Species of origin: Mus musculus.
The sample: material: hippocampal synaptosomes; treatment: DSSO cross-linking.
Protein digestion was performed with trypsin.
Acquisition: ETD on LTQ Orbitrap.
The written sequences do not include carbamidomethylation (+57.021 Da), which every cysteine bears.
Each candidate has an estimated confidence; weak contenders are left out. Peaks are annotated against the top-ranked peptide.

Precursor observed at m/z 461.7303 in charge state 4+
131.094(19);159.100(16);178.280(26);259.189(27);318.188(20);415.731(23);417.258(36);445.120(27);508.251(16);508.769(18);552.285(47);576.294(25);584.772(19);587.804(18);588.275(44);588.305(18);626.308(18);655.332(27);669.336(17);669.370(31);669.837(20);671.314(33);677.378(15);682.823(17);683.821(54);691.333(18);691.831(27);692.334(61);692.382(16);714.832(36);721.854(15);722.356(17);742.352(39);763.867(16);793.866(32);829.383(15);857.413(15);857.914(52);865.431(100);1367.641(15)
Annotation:
z1: 131.094
z2: 259.189
z4: 417.258
c4: 508.251
z9++: 508.769
z10++: 552.285
c10++: 584.772
z11++: 587.804
z11++ M+1: 588.305
z12++: 669.336
z12++ M+1: 669.837
c5: 671.314
z6: 677.378
c12++: 714.832
c6: 742.352
c14++: 793.866
c7: 829.383
c15++: 857.914
Match: FQTNYASTTHLM(ox)TGKK [near certain]
Mods: oxidation on M12 | Elemental formula: C80H126N22O26S | Calculated mass: 1842.8934 Da | Intensity explained: 43% | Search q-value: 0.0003